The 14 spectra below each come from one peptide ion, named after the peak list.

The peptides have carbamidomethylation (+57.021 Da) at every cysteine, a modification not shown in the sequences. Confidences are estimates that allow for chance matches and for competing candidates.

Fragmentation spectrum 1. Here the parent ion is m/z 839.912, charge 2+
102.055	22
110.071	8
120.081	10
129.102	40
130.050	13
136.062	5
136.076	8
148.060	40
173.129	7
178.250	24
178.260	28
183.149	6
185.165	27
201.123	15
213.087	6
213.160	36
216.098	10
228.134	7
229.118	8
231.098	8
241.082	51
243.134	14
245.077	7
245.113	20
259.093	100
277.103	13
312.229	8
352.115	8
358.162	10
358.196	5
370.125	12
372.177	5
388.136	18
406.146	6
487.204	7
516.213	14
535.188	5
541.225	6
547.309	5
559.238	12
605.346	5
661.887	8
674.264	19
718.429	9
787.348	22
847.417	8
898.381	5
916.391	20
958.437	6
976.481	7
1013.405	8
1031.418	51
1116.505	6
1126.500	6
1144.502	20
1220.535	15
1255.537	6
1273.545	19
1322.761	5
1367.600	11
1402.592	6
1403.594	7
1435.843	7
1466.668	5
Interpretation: IVVFDEEGQDAKTVE, 0.90
Calculated mass: 1677.8097 Da
Precursor neutral mass: 1677.809 Da
Interpreted peaks: y1 (148.06) | y5 (547.31) | y8 (847.42) | y11 (1220.54) | y12 (1367.60) | y13 (1466.67) | b2 (213.16) | b3 (312.23) | y1-H2O (130.05) | y2-H2O (229.12) | a2 (185.17) | E immonium (102.06) | F immonium (120.08)

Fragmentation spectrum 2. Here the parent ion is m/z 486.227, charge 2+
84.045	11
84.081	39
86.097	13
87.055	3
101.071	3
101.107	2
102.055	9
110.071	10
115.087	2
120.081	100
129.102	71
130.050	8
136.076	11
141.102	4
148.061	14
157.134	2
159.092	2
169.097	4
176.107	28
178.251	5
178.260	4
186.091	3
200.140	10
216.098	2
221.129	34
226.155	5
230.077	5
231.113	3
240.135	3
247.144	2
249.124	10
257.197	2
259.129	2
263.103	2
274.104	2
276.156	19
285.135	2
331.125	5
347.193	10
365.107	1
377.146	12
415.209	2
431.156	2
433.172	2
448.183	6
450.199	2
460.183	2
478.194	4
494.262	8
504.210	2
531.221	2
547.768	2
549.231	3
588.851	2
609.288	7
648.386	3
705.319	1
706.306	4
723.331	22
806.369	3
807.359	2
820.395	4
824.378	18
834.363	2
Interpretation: FTNDFAKE, 0.99
Calculated mass: 970.4396 Da
Precursor neutral mass: 970.439 Da
Interpreted peaks: y1 (148.06) | y2 (276.16) | y3 (347.19) | y4 (494.26) | y5 (609.29) | y6 (723.33) | b2 (249.12) | b4 (478.19) | y1-H2O (130.05) | y2-NH3 (259.13) | y6-H2O (705.32) | y6-NH3 (706.31) | b2-H2O (231.11) | b4-H2O (460.18) | a2 (221.13) | a4 (450.20) | int AK (200.14) | int TN (216.10) | int ND (230.08) | int DF (263.10) | int TND (331.13) | int NDF (377.15) | int NDFA (448.18) | E-H2O immonium (84.05) | K-NH3 immonium (84.08) | N immonium (87.06) | K immonium (101.11) | E immonium (102.06) | F immonium (120.08)

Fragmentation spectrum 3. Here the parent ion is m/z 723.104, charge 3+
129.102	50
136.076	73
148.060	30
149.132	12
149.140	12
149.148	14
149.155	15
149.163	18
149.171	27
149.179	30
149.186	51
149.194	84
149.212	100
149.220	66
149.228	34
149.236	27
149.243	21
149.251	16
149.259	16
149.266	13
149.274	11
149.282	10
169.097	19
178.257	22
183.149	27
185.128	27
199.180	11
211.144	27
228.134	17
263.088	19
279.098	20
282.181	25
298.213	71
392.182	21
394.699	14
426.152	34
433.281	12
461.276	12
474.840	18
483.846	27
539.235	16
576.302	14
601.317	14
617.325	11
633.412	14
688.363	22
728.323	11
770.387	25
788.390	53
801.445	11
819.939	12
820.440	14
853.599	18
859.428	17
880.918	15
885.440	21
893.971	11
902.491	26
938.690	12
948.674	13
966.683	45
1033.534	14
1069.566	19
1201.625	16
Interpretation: IIKRTLKIPAMTIAKNAGVE, 0.90
Calculated mass: 2166.2922 Da
Precursor neutral mass: 2166.290 Da
Interpreted peaks: y1 (148.06) | y6 (617.33) | y7 (688.36) | y8 (801.45) | y9 (902.49) | y10 (1033.53) | y12 (1201.63) | y12++ (601.32) | b7 (853.60) | b8 (966.68) | b8++ (483.85) | b11++ (633.41) | b8-H2O (948.67) | b8-H2O++ (474.84) | a2 (199.18) | a8 (938.69)

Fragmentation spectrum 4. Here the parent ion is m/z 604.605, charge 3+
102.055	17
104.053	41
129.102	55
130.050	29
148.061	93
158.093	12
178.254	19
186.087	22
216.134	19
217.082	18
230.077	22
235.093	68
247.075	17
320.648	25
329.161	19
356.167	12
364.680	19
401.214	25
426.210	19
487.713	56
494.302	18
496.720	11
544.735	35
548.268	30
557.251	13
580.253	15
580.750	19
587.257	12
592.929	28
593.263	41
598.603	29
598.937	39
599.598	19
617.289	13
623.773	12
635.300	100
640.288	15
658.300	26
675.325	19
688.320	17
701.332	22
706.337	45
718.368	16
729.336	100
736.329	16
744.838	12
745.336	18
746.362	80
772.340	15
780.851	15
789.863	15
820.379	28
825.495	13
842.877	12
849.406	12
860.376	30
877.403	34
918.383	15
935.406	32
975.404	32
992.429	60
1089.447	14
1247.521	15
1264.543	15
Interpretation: QSARMTAMDNASKNASE, 0.99
Calculated mass: 1810.7938 Da
Precursor neutral mass: 1810.793 Da
Interpreted peaks: y1 (148.06) | y2 (235.09) | y5 (548.27) | y6 (635.30) | y7 (706.34) | y8 (820.38) | y9 (935.41) | b6 (675.33) | b7 (746.36) | b8 (877.40) | b9 (992.43) | b9++ (496.72) | b12 (1264.54) | y1-H2O (130.05) | y2-H2O (217.08) | y6-H2O (617.29) | y7-H2O (688.32) | y9-NH3 (918.38) | b4-NH3 (426.21) | b5-NH3 (557.25) | b6-NH3 (658.30) | b6-H2O++ (329.16) | b7-NH3 (729.34) | b7-H2O++ (364.68) | b8-NH3 (860.38) | b9-NH3 (975.40) | b9-H2O++ (487.71) | b10-NH3 (1089.45) | b10-H2O++ (544.74) | b11-H2O++ (580.25) | b11-NH3++ (580.75) | b12-NH3 (1247.52) | b12-H2O++ (623.77) | b14-H2O++ (744.84) | b14-NH3++ (745.34) | b15-NH3++ (780.85) | a7 (718.37) | a8 (849.41) | prec-H2O+++ (598.60) | prec-NH3+++ (598.94) | int NA-CO (158.09) | int NA (186.09) | int SK (216.13) | int DN (230.08) | int MD (247.08) | int NASK (401.21) | E immonium (102.06) | M immonium (104.05)

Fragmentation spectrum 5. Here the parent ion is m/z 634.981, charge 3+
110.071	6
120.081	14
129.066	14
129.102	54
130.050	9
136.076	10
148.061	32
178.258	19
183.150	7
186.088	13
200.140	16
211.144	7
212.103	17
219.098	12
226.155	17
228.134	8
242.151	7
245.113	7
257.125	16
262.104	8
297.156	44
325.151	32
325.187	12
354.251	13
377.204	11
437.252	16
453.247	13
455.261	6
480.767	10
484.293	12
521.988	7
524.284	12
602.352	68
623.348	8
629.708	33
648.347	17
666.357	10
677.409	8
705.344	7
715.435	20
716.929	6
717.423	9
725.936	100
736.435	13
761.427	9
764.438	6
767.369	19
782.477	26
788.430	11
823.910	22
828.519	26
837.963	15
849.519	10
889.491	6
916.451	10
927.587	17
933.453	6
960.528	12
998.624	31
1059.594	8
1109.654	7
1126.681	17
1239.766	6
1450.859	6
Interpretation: AGQIDDLEKDIEKSVNE, 0.90
Calculated mass: 1901.9218 Da
Precursor neutral mass: 1901.921 Da
Interpreted peaks: y1 (148.06) | y2 (262.10) | y6 (705.34) | y8 (933.45) | y13++ (767.37) | y14++ (823.91) | y16++ (916.45) | b2 (129.07) | b3 (257.13) | y1-H2O (130.05)

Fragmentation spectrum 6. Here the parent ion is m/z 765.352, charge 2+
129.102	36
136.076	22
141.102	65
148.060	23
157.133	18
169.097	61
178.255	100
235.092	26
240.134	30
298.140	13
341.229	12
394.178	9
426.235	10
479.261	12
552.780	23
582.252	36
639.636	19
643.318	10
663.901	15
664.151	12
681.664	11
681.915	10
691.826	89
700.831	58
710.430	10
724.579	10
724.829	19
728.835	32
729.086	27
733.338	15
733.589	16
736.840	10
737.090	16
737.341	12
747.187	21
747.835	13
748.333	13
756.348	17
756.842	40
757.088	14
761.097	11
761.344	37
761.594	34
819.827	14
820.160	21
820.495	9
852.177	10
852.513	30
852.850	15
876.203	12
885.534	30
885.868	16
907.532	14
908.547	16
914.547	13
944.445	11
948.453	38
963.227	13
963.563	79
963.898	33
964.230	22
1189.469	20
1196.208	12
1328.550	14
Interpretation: AIRTNYNDRYDE, 0.90
Calculated mass: 1528.6906 Da
Precursor neutral mass: 1528.689 Da
Interpreted peaks: y1 (148.06) | y4 (582.25) | y9 (1189.47) | b3 (341.23) | b8 (948.45) | b9++ (552.78) | b11++ (691.83) | y10-NH3 (1328.55) | a2 (157.13) | prec-H2O++ (756.35) | prec-NH3++ (756.84) | Y immonium (136.08)

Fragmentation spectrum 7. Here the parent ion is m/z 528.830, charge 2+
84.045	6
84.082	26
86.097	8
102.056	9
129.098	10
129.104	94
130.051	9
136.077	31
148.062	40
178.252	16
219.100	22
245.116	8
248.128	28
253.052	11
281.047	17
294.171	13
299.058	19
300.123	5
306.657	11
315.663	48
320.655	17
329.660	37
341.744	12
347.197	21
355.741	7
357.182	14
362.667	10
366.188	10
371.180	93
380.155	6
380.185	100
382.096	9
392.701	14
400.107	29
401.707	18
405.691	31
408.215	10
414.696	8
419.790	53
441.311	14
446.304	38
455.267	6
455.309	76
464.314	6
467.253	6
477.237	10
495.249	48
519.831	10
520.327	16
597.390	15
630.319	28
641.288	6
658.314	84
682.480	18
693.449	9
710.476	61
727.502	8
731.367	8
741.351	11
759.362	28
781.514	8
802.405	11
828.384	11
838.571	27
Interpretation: KQRALIKAE, 0.99
Calculated mass: 1055.6451 Da
Precursor neutral mass: 1055.645 Da
Interpreted peaks: y1 (148.06) | y2 (219.10) | y3 (347.20) | b5 (597.39) | b6 (710.48) | b6++ (355.74) | b7 (838.57) | b7++ (419.79) | b8++ (455.31) | y1-H2O (130.05) | b6-NH3 (693.45) | b8-H2O++ (446.30) | a6 (682.48) | prec-H2O++ (519.83) | prec-NH3++ (520.33) | E-H2O immonium (84.05) | K-NH3 immonium (84.08) | L/I immonium (86.10) | E immonium (102.06)

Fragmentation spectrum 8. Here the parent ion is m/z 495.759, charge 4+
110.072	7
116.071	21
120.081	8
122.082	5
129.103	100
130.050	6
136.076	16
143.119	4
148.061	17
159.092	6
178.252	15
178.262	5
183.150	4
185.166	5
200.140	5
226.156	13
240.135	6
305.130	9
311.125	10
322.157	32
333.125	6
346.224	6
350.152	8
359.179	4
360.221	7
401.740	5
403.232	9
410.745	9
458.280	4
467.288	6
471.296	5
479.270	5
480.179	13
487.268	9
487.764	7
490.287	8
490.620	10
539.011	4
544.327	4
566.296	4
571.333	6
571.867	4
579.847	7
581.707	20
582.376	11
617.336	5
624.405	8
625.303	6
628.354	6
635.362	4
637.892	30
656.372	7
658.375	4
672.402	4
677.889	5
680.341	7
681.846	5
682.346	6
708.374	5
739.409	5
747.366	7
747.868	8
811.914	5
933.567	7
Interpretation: MKVKMLSRNPDNYVRE, 0.90
Calculated mass: 1979.0081 Da
Precursor neutral mass: 1979.007 Da
Interpreted peaks: y1 (148.06) | y3 (403.23) | y4 (566.30) | y5 (680.34) | y10++ (625.30) | y11++ (681.85) | y12++ (747.37) | y1-H2O (130.05) | b8-NH3++ (479.27) | Y immonium (136.08) | y11++ iso1 (682.35) | y12++ iso1 (747.87)

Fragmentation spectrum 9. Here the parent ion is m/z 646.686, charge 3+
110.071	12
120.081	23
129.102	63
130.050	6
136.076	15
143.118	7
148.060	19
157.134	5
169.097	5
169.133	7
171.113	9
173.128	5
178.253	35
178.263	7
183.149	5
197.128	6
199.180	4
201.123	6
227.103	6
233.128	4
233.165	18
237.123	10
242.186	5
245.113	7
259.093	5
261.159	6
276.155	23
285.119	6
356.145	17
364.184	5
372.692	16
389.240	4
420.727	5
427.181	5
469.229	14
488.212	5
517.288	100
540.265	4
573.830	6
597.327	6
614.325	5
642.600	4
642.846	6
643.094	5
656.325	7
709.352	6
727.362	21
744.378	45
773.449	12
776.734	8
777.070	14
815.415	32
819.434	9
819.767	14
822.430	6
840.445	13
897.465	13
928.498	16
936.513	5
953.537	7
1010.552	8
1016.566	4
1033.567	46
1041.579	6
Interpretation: VAPVSVSDAALLAPEEIKE, 0.90
Calculated mass: 1937.0357 Da
Precursor neutral mass: 1937.036 Da
Interpreted peaks: y1 (148.06) | y2 (276.16) | y3 (389.24) | y6 (744.38) | y6++ (372.69) | y7 (815.42) | y8 (928.50) | y9 (1041.58) | b2 (171.11) | b10 (897.47) | b11 (1010.55) | y1-H2O (130.05) | a2 (143.12) | int PEE (356.15) | int APEE (427.18) | int PEEI (469.23) | int PEEIK (597.33)

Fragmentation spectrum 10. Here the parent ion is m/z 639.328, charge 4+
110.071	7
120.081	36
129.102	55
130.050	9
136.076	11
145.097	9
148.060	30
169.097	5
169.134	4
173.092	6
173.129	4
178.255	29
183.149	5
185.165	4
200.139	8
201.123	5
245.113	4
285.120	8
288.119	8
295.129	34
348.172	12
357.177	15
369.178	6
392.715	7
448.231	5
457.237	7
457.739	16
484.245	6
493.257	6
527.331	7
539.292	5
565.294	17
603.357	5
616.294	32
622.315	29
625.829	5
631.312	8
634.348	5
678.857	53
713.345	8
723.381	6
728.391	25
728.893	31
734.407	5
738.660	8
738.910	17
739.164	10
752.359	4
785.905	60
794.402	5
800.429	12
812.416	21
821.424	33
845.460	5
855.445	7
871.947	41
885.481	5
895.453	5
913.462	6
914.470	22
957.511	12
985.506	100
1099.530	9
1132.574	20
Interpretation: AGTKEEPVTADVINPMALRQREE, 0.90
Calculated mass: 2553.2857 Da
Precursor neutral mass: 2553.283 Da
Interpreted peaks: y1 (148.06) | y9++ (565.29) | y10++ (622.32) | y11++ (678.86) | y12++ (728.39) | y13++ (785.91) | y14++ (821.42) | y15++ (871.95) | b6 (616.29) | b7 (713.35) | b7++ (357.18) | b8 (812.42) | b9 (913.46) | b9++ (457.24) | b11 (1099.53) | y1-H2O (130.05) | b7-H2O++ (348.17) | b8-H2O (794.40) | b9-H2O (895.45) | b9-H2O++ (448.23) | b10-NH3++ (484.25) | int TA-CO (145.10) | int TA (173.09) | int VT-CO (173.13) | int VT (201.12) | int TAD (288.12) | y12++ iso1 (728.89)

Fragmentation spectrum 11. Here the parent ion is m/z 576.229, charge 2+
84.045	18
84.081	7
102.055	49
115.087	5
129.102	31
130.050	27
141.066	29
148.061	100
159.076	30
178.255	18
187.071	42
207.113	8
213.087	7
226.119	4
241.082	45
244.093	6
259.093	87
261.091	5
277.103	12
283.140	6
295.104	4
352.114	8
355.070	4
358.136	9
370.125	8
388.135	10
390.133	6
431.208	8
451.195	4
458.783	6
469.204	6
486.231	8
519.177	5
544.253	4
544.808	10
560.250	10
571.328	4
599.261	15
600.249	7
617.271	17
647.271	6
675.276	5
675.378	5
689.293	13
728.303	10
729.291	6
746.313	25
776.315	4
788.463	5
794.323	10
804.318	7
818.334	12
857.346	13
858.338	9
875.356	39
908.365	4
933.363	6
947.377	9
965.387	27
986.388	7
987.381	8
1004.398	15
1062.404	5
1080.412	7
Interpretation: ADGNKMEEEE, 0.99
Calculated mass: 1150.4448 Da
Precursor neutral mass: 1150.443 Da
Interpreted peaks: y1 (148.06) | y2 (277.10) | y6 (794.32) | y7 (908.37) | y8 (965.39) | y9 (1080.41) | b2 (187.07) | b3 (244.09) | b4 (358.14) | b5 (486.23) | b6 (617.27) | b7 (746.31) | b8 (875.36) | b9 (1004.40) | y1-H2O (130.05) | y2-H2O (259.09) | y3-H2O (388.14) | y6-H2O (776.32) | y8-H2O (947.38) | y9-H2O (1062.40) | b5-NH3 (469.20) | b6-H2O (599.26) | b6-NH3 (600.25) | b7-H2O (728.30) | b7-NH3 (729.29) | b8-H2O (857.35) | b8-NH3 (858.34) | b9-H2O (986.39) | b9-NH3 (987.38) | a2 (159.08) | int ME (261.09) | int MEE (390.13) | int GNKM (431.21) | int MEEE (519.18) | E-H2O immonium (84.05) | K-NH3 immonium (84.08) | E immonium (102.06)

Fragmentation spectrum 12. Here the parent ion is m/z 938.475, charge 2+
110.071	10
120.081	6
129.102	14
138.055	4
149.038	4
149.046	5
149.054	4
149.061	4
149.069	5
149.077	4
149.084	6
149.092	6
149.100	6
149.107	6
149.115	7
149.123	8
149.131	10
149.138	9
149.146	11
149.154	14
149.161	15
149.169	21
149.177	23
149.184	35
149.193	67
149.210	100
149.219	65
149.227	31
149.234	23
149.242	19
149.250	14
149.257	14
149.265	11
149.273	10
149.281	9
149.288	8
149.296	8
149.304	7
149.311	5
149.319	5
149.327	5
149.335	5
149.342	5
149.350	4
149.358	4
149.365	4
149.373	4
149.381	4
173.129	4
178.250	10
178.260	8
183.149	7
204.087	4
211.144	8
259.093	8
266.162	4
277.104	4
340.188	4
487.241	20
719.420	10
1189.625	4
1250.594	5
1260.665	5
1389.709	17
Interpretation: HGLLLGQPSSGAAAEPLEE, 0.90
Calculated mass: 1874.9374 Da
Precursor neutral mass: 1874.935 Da
Interpreted peaks: y2 (277.10) | y4 (487.24) | b7 (719.42) | b13 (1189.63) | b14 (1260.67) | b15 (1389.71) | y2-H2O (259.09) | H immonium (110.07)

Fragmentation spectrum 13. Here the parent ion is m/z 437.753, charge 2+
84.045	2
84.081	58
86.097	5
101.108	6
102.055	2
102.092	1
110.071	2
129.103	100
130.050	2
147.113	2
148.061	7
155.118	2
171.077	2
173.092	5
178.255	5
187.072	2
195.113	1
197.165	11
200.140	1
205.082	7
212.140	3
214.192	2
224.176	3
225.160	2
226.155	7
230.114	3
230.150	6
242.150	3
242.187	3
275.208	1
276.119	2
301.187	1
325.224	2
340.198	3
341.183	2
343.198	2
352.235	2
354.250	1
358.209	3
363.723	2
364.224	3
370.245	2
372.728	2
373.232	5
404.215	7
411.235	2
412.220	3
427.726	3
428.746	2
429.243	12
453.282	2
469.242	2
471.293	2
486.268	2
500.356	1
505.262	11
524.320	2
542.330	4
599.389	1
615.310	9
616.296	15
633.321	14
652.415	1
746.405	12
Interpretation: KIQTKAGE, 0.99
Calculated mass: 873.4920 Da
Precursor neutral mass: 873.491 Da
Interpreted peaks: y1 (148.06) | y2 (205.08) | y3 (276.12) | y4 (404.22) | y5 (505.26) | y6 (633.32) | y7 (746.41) | b2 (242.19) | b3 (370.25) | b4 (471.29) | b5 (599.39) | b7++ (364.22) | y1-H2O (130.05) | y2-H2O (187.07) | y6-H2O (615.31) | y6-NH3 (616.30) | b2-H2O (224.18) | b2-NH3 (225.16) | b3-H2O (352.24) | b4-H2O (453.28) | b6-H2O (652.42) | a1 (101.11) | a2 (214.19) | prec-H2O++ (428.75) | prec-NH3++ (429.24) | int TKA (301.19) | int QTK-H2O (340.20) | int IQT (343.20) | int QTK (358.21) | E-H2O immonium (84.05) | K-NH3 immonium (84.08) | L/I immonium (86.10) | E immonium (102.06)

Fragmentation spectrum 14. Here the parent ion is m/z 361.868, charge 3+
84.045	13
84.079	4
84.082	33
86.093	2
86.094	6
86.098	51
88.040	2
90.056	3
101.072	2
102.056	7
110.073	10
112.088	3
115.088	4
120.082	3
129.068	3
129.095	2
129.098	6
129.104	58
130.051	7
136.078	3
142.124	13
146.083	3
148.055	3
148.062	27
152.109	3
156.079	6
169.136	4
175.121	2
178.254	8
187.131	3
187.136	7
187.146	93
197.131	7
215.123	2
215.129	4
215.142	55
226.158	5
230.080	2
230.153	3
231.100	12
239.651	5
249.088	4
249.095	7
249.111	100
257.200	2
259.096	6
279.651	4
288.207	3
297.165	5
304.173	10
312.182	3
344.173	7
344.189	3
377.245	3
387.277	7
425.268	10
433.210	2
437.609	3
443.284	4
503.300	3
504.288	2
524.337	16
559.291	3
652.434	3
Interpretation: TNDTKVLRH, 0.90
Calculated mass: 1082.5833 Da
Precursor neutral mass: 1082.582 Da
Interpreted peaks: y1 (156.08) | y2 (312.18) | y3 (425.27) | y4 (524.34) | y5 (652.43) | y6++ (377.25) | K-NH3 immonium (84.08) | L/I immonium (86.10) | D immonium (88.04) | H immonium (110.07) | R-NH3 immonium (112.09)

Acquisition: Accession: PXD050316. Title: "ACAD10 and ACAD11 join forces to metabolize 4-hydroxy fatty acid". This one is from Homo sapiens. HA/SBP-tagged ACAD10 affinity-purified from HepG2 lysate with anti-HA or streptavidin beads; S-Trap digestion with trypsin/LysC; nano-LC reversed-phase C18 gradient; Orbitrap Fusion Lumos DDA with HCD, Orbitrap MS1/MS2; Proteome Discoverer Sequest search. Sample conditions: material: cell lysate affinity pull-down; extract: anti-HA pull-down. Instrument = Orbitrap Fusion Lumos; fragmentation = HCD.